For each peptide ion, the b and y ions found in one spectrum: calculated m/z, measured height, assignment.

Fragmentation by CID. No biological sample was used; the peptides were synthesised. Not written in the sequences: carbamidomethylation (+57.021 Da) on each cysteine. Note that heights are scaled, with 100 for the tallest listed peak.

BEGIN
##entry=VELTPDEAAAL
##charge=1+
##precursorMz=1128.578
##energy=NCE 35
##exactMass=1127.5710
(342.20 | 2.0) b(3)
(443.25 | 2.0) b(4)
(540.30 | 1.0) b(5)
(655.33 | 3.0) b(6)
(686.34 | 51.0) y(7)
(784.37 | 6.0) b(7)
(787.38 | 16.0) y(8)
(855.41 | 19.0) b(8)
(900.47 | 11.0) y(9)
(926.45 | 56.0) b(9)
(997.48 | 100.0) b(10)
END

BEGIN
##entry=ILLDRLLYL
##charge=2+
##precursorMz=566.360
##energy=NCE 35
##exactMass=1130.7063
(227.18 | 14.0) b(2)
(295.17 | 66.0) y(2)
(340.26 | 3.0) b(3)
(408.25 | 3.0) y(3)
(419.28 | 2.0) b(7)++
(453.28 | 7.0) y(7)++
(455.29 | 2.0) b(4)
(500.81 | 49.0) b(8)++
(509.82 | 4.0) y(8)++
(521.33 | 3.0) y(4)
(611.39 | 5.0) b(5)
(677.43 | 2.0) y(5)
(724.47 | 10.0) b(6)
(792.46 | 8.0) y(6)
(837.56 | 100.0) b(7)
(905.55 | 46.0) y(7)
(1000.62 | 19.0) b(8)
(1018.63 | 2.0) y(8)
END

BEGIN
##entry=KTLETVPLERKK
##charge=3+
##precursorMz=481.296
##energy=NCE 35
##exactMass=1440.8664
(147.11 | 3.4) y(1)
(216.16 | 3.4) y(3)++
(230.15 | 1.1) b(2)
(287.17 | 1.1) b(5)++
(385.75 | 84.3) y(6)++
(431.31 | 3.4) y(3)
(435.28 | 2.2) y(7)++
(472.28 | 10.1) b(4)
(485.81 | 2.2) y(8)++
(550.33 | 10.1) y(9)++
(560.35 | 6.7) y(4)
(573.32 | 11.2) b(5)
(584.34 | 4.5) b(10)++
(606.87 | 23.6) y(10)++
(648.39 | 74.2) b(11)++
(657.39 | 100.0) y(11)++
(672.39 | 24.7) b(6)
(673.44 | 12.4) y(5)
(770.49 | 28.1) y(6)
(1011.57 | 1.1) b(9)
(1167.67 | 1.1) b(10)
END

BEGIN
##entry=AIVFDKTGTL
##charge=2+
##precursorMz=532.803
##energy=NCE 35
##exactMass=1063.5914
(185.13 | 25.0) b(2)
(233.15 | 2.0) y(2)
(284.20 | 26.0) b(3)
(388.22 | 2.0) b(7)++
(391.22 | 5.0) y(4)
(416.73 | 3.0) b(8)++
(431.27 | 16.0) b(4)
(440.74 | 74.0) y(8)++
(467.26 | 6.0) b(9)++
(497.28 | 6.0) y(9)++
(519.31 | 6.0) y(5)
(546.29 | 4.0) b(5)
(634.34 | 33.0) y(6)
(674.39 | 4.0) b(6)
(775.43 | 3.0) b(7)
(781.41 | 100.0) y(7)
(832.46 | 4.0) b(8)
(880.48 | 88.0) y(8)
(933.50 | 8.0) b(9)
END

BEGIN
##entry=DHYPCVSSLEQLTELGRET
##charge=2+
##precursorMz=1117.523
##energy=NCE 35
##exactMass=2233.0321
(405.21 | 1.0) y(3)
(416.16 | 48.0) b(3)
(462.23 | 13.0) y(4)
(513.21 | 2.0) b(4)
(575.31 | 18.0) y(5)
(673.24 | 2.0) b(5)
(704.36 | 13.0) y(6)
(772.31 | 10.0) b(6)
(805.41 | 22.0) y(7)
(859.34 | 4.0) b(7)
(861.42 | 2.0) y(15)++
(909.95 | 25.0) y(16)++
(918.49 | 12.0) y(8)
(946.37 | 2.0) b(8)
(991.48 | 80.0) y(17)++
(993.47 | 6.0) b(17)++
(1046.55 | 18.0) y(9)
(1057.99 | 27.0) b(18)++
(1059.46 | 12.0) b(9)
(1060.01 | 55.0) y(18)++
(1175.59 | 17.0) y(10)
(1188.50 | 10.0) b(10)
(1288.67 | 8.0) y(11)
(1316.56 | 5.0) b(11)
(1375.71 | 14.0) y(12)
(1429.64 | 9.0) b(12)
(1462.74 | 33.0) y(13)
(1530.69 | 4.0) b(13)
(1561.81 | 6.0) y(14)
(1659.73 | 8.0) b(14)
(1721.84 | 4.0) y(15)
(1772.82 | 9.0) b(15)
(1818.89 | 100.0) y(16)
(1981.95 | 8.0) y(17)
END

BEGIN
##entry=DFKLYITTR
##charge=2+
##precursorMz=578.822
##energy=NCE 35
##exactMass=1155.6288
(175.12 | 2.0) y(1)
(263.10 | 2.0) b(2)
(276.17 | 8.0) y(2)
(377.21 | 9.0) y(3)
(391.20 | 6.0) b(3)
(447.77 | 44.0) y(7)++
(490.30 | 16.0) y(4)
(491.77 | 4.0) b(8)++
(504.28 | 27.0) b(4)
(521.31 | 100.0) y(8)++
(653.36 | 66.0) y(5)
(667.34 | 7.0) b(5)
(766.45 | 63.0) y(6)
(780.43 | 5.0) b(6)
(881.48 | 2.0) b(7)
(894.54 | 6.0) y(7)
(982.52 | 2.0) b(8)
END

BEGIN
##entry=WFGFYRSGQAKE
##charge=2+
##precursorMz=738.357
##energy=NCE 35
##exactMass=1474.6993
(276.16 | 9.7) y(2)
(310.16 | 1.4) y(6)++
(334.15 | 18.1) b(2)
(347.19 | 9.7) y(3)
(391.18 | 19.4) b(3)
(429.21 | 2.8) b(6)++
(469.74 | 2.8) y(8)++
(472.72 | 5.6) b(7)++
(475.25 | 2.8) y(4)
(532.27 | 9.7) y(5)
(538.24 | 6.9) b(4)
(543.27 | 2.8) y(9)++
(565.26 | 5.6) b(9)++
(571.78 | 79.2) y(10)++
(600.78 | 19.4) b(10)++
(619.30 | 30.6) y(6)
(645.32 | 48.6) y(11)++
(664.83 | 59.7) b(11)++
(701.31 | 15.3) b(5)
(775.41 | 22.2) y(7)
(857.41 | 20.8) b(6)
(938.47 | 50.0) y(8)
(944.44 | 13.9) b(7)
(1001.46 | 12.5) b(8)
(1085.54 | 12.5) y(9)
(1129.52 | 43.1) b(9)
(1142.56 | 100.0) y(10)
(1200.56 | 63.9) b(10)
(1289.63 | 4.2) y(11)
(1328.65 | 2.8) b(11)
END

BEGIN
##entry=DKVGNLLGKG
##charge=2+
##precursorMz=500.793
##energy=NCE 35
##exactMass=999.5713
(204.13 | 4.0) y(2)
(244.13 | 26.0) b(2)
(257.63 | 2.0) b(5)++
(261.16 | 19.0) y(3)
(301.19 | 1.0) y(6)++
(314.18 | 2.0) b(6)++
(343.20 | 33.0) b(3)
(370.72 | 4.0) b(7)++
(374.24 | 17.0) y(4)
(379.23 | 3.0) y(8)++
(399.23 | 8.0) b(8)++
(400.22 | 12.0) b(4)
(443.28 | 100.0) y(9)++
(463.28 | 14.0) b(9)++
(487.32 | 14.0) y(5)
(514.26 | 4.0) b(5)
(601.37 | 9.0) y(6)
(627.35 | 8.0) b(6)
(658.39 | 98.0) y(7)
(740.43 | 32.0) b(7)
(757.46 | 94.0) y(8)
(797.45 | 14.0) b(8)
END

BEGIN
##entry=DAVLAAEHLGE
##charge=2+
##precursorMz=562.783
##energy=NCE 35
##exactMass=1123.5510
(187.07 | 14.0) b(2)
(205.08 | 14.0) y(2)
(286.14 | 54.0) b(3)
(318.17 | 11.0) y(3)
(399.22 | 34.0) b(4)
(420.22 | 6.0) y(8)++
(455.22 | 24.0) y(4)
(460.75 | 3.0) b(9)++
(470.26 | 77.0) b(5)
(489.26 | 12.0) b(10)++
(505.27 | 4.0) y(10)++
(541.30 | 31.0) b(6)
(584.27 | 33.0) y(5)
(655.30 | 75.0) y(6)
(670.34 | 19.0) b(7)
(726.34 | 97.0) y(7)
(807.40 | 27.0) b(8)
(839.43 | 100.0) y(8)
(920.48 | 45.0) b(9)
(938.49 | 8.0) y(9)
(977.51 | 37.0) b(10)
END

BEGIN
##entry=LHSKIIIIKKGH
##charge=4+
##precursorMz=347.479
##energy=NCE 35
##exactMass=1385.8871
(156.08 | 7.0) y(1)
(157.10 | 2.0) y(4)+++
(171.10 | 4.0) y(3)++
(194.80 | 2.0) y(5)+++
(213.10 | 4.0) y(2)
(231.49 | 1.0) b(6)+++
(232.49 | 11.0) y(6)+++
(233.64 | 10.0) b(4)++
(235.15 | 2.0) y(4)++
(251.15 | 17.0) b(2)
(269.18 | 8.0) b(7)+++
(270.18 | 20.0) y(7)+++
(290.18 | 13.0) b(5)++
(291.69 | 10.0) y(5)++
(306.88 | 2.0) b(8)+++
(307.88 | 21.0) y(8)+++
(338.18 | 53.0) b(3)
(341.19 | 85.0) y(3)
(379.59 | 42.0) y(10)+++
(392.27 | 4.0) b(10)+++
(403.27 | 8.0) b(7)++
(404.77 | 31.0) y(7)++
(411.28 | 10.0) b(11)+++
(425.27 | 100.0) y(11)+++
(459.81 | 4.0) b(8)++
(461.32 | 15.0) y(8)++
(466.28 | 10.0) b(4)
(469.29 | 11.0) y(4)
(568.88 | 6.0) y(10)++
(579.36 | 3.0) b(5)
(582.37 | 7.0) y(5)
(695.46 | 2.0) y(6)
END

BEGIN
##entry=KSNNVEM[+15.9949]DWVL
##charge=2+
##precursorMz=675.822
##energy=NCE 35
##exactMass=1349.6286
(231.17 | 6.0) y(2)
(444.22 | 2.0) b(4)
(532.28 | 2.0) y(4)
(543.29 | 21.0) b(5)
(560.74 | 43.0) b(9)++
(610.27 | 100.0) b(10)++
(808.35 | 8.0) y(6)
(819.37 | 5.0) b(7)
(907.42 | 2.0) y(7)
(934.39 | 4.0) b(8)
(1120.47 | 27.0) b(9)
(1219.54 | 3.0) b(10)
END

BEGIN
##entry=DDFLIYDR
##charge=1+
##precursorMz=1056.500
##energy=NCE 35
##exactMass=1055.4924
(378.13 | 5.0) b(3)
(491.21 | 6.0) b(4)
(604.30 | 2.0) b(5)
(826.45 | 100.0) y(6)
(941.47 | 44.0) y(7)
END

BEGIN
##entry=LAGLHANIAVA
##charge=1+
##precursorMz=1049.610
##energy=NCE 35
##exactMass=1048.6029
(492.29 | 3.0) b(5)
(563.33 | 6.0) b(6)
(677.37 | 10.0) b(7)
(695.38 | 5.0) y(7)
(790.46 | 38.0) b(8)
(861.49 | 38.0) b(9)
(865.49 | 4.0) y(9)
(960.56 | 100.0) b(10)
END